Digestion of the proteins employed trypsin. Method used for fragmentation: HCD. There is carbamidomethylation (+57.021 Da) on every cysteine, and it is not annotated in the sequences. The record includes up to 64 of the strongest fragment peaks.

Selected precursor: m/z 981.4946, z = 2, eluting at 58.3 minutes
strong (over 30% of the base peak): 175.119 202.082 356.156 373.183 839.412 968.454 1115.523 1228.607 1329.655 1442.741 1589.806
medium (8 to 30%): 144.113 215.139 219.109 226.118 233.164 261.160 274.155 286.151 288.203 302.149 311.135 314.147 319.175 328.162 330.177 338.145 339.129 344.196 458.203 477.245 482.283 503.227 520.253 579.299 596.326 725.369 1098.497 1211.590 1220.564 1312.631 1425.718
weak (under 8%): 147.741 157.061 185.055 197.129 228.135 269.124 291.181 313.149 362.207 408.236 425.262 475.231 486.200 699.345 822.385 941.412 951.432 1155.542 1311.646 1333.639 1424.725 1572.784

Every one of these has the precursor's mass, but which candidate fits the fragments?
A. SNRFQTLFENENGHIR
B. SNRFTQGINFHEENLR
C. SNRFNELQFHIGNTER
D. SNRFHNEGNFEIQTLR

Pick A, SNRFQTLFENENGHIR.

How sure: fairly high
Ions assigned: 175.119 (y1); 185.055 (b2-NH3); 197.129 (internal-TL-H2O); 202.082 (b2); 215.139 (internal-TL); 233.164 (internal-LF-CO); 261.160 (internal-LF); 288.203 (y2); 344.196 (internal-TLF-H2O); 362.207 (internal-TLF); 408.236 (y3-NH3); 425.262 (y3); 482.283 (y4); 579.299 (y5-NH3); 596.326 (y5); 725.369 (y6); 822.385 (y7-NH3); 839.412 (y7); 951.432 (y8-NH3); 968.454 (y8); 1098.497 (y9-NH3); 1115.523 (y9); 1211.590 (y10-NH3); 1220.564 (b10-NH3); 1228.607 (y10); 1311.646 (y11-H2O); 1312.631 (y11-NH3); 1329.655 (y11)